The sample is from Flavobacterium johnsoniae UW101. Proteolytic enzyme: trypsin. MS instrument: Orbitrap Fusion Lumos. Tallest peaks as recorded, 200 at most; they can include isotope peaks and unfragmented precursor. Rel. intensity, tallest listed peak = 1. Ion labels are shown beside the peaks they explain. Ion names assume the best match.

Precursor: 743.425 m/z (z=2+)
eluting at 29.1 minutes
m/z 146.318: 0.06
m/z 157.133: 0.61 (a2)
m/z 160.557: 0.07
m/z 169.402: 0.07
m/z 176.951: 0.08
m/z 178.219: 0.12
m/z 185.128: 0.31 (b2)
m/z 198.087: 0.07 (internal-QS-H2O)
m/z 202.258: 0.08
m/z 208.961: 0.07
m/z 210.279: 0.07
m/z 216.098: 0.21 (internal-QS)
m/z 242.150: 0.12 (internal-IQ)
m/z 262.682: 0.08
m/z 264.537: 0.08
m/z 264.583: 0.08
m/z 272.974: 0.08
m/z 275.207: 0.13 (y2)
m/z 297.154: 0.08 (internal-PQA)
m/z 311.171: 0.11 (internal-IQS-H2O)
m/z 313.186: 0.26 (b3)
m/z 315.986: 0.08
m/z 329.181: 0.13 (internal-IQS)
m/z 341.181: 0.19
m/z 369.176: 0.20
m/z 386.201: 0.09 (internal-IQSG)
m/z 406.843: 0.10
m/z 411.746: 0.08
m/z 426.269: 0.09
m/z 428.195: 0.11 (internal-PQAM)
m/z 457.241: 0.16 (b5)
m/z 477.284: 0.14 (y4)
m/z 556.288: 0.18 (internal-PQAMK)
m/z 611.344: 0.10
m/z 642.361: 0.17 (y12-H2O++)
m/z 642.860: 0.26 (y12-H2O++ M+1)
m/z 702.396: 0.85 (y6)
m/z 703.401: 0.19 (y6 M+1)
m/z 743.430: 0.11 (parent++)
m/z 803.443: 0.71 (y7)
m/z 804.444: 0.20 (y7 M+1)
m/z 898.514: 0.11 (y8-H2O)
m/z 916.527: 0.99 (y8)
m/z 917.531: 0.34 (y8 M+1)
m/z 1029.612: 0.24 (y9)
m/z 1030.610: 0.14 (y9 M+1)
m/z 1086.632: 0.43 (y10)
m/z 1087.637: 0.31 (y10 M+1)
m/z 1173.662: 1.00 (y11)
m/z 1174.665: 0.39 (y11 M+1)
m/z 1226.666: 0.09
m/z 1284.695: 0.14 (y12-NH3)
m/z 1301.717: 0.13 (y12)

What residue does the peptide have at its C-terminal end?
Lysine, K.

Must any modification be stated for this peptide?
No reportable modification.

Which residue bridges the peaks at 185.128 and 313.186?
Spacing 128.058 -> glutamine (Q), residue mass 128.059.

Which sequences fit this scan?
AIQSGIITPQAMKK, 99%

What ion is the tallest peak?
The peak at m/z 1173.662 is y11: the last 11 residues (SGIITPQAMKK), charge 1+.

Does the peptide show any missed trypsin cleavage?
The sequence shows 1: after K13.

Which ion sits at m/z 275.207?
Identity of m/z 275.207: y2 - the last 2 residues (KK), charge 1+.